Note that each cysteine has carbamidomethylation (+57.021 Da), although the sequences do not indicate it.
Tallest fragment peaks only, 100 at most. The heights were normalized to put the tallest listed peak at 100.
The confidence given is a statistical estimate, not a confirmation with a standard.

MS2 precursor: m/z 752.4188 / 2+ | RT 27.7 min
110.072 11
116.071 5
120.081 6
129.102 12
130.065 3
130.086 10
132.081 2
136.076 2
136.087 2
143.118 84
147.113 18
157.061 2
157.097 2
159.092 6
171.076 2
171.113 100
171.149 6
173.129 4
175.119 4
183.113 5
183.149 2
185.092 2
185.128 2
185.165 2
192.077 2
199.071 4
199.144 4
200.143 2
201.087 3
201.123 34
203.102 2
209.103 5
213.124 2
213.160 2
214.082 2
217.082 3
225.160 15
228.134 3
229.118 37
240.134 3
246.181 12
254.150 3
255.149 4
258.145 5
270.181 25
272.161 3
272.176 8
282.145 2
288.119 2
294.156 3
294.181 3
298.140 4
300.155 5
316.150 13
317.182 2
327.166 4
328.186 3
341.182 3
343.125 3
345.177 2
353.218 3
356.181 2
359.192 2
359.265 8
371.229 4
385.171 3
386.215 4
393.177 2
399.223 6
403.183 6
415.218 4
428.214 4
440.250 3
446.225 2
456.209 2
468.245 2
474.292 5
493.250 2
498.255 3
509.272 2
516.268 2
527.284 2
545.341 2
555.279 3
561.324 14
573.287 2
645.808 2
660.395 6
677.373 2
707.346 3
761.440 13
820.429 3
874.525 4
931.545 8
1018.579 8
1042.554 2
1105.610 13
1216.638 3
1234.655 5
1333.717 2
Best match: AVVESSGLTVSDIVK
How sure: 99%
Chemical formula: C65H114N16O24
Calculated monoisotopic mass: 1502.8192 Da
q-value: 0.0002
Measured neutral mass: 1502.823 Da
Order not fixed by the main ion series: A1-V2
Fragment assignments: 147.113 (y1), 246.181 (y2), 359.265 (y3), 474.292 (y4), 561.324 (y5), 660.395 (y6), 761.440 (y7), 874.525 (y8), 931.545 (y9), 1018.579 (y10), 1105.610 (y11), 1234.655 (y12), 1333.717 (y13), 171.113 (b2), 270.181 (b3), 399.223 (b4), 573.287 (b6), 129.102 (y1-H2O), 130.086 (y1-NH3), 1216.638 (y12-H2O), 468.245 (b5-H2O), 555.279 (b6-H2O), 143.118 (a2), 371.229 (a4), 171.149 (internal VV-CO), 173.129 (internal TV-CO), 183.113 (internal TV-H2O), 185.165 (internal IV-CO), 199.071 (internal ES-H2O), 199.144 (internal VV), 201.123 (internal TV), 213.160 (internal IV), 217.082 (internal ES), 229.118 (internal VE), 240.134 (internal SGL-H2O), 254.150 (internal GLT-H2O), 258.145 (internal SGL), 272.161 (internal GLT), 298.140 (internal VES-H2O), 316.150 (internal VES), 328.186 (internal VVE), 345.177 (internal SSGL), 359.192 (internal SGLT), 403.183 (internal VESS), 415.218 (internal VVES)

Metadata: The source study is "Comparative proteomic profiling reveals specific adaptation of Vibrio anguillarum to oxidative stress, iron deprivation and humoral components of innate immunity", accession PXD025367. The origin of the sample is Vibrio anguillarum. Peptides were generated by digestion with trypsin. Fragment spectra were generated by HCD and measured on Q Exactive.